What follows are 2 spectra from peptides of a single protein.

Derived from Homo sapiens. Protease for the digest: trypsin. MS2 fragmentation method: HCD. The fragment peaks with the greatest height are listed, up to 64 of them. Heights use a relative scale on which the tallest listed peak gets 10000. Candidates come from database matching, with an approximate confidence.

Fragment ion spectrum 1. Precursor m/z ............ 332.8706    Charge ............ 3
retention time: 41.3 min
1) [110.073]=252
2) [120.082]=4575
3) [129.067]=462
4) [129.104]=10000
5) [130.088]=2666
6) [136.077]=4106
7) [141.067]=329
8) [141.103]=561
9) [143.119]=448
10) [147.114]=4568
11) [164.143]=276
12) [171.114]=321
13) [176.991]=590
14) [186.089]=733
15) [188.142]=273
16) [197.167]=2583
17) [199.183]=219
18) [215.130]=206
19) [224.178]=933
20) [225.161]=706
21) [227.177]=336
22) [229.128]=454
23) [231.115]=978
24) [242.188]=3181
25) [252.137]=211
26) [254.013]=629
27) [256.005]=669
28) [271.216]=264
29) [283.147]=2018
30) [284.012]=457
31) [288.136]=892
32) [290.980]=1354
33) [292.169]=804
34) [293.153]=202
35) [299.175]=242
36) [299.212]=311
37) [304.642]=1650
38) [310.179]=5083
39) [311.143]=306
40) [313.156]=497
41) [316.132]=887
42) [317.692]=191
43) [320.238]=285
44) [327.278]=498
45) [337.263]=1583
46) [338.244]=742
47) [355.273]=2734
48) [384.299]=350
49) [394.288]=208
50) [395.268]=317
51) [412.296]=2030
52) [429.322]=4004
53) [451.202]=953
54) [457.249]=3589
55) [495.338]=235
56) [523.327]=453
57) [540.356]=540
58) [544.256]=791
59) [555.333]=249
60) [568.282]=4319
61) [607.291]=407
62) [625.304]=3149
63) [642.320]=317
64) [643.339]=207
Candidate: KLLGQFYK (prob. 99%)
Assignments: 120.082 (imm(F)) | 129.104 (y1-H2O+) | 130.088 (y1-NH3+) | 136.077 (imm(Y)) | 143.119 (internal LG-CO) | 147.114 (y1+) | 171.114 (internal LG) | 186.089 (internal GQ) | 199.183 (internal LL-CO) | 224.178 (b2-H2O+) | 225.161 (b2-NH3+) | 227.177 (internal LL) | 229.128 (y3++) | 242.188 (b2+) | 283.147 (internal FY-CO) | 292.169 (y2-H2O+) | 299.175 (internal LGQ) | 310.179 (y2+) | 311.143 (internal FY) | 313.156 (y5-NH3++) | 327.278 (a3+) | 337.263 (b3-H2O+) | 338.244 (b3-NH3+) | 355.273 (b3+) | 384.299 (a4+) | 394.288 (b4-H2O+) | 395.268 (b4-NH3+) | 412.296 (b4+) | 457.249 (y3+) | 523.327 (b5-NH3+) | 540.356 (b5+) | 568.282 (y4-NH3+) | 625.304 (y5-NH3+)

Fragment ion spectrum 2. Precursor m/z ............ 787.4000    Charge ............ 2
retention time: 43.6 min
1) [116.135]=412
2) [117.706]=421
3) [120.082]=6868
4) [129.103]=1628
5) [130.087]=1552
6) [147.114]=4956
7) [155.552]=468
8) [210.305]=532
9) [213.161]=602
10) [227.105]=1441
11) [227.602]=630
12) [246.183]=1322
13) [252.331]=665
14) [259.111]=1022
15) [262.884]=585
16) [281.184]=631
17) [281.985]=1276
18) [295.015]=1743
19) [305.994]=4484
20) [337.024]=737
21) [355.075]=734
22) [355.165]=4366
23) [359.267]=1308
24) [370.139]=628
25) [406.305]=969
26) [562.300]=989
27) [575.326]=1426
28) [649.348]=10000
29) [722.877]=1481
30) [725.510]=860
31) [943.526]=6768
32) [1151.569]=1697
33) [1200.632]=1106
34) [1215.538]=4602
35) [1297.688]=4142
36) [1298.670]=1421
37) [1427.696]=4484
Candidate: (+42.01)-SFPEQPDRTDLVK (prob. 99%)
Assignments: 120.082 (imm(F)) | 129.103 (y1-H2O+) | 130.087 (y1-NH3+) | 147.114 (y1+) | 213.161 (internal LV) | 227.105 (internal PE) | 246.183 (y2+) | 259.111 (b2-H2O+) | 355.165 (internal PEQ) | 359.267 (y3+) | 649.348 (y11++) | 722.877 (y12++) | 943.526 (y8+) | 1200.632 (y10+) | 1215.538 (b10+) | 1297.688 (y11+) | 1427.696 (b12+)

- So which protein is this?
  DEP domain-containing protein 7 (DEPDC7, Q96QD5).

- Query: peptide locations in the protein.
  SFPEQPDRTDLVK (287-299), KLLGQFYK (492-499).

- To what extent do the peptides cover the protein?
  They cover 21 of 511 residues (4%).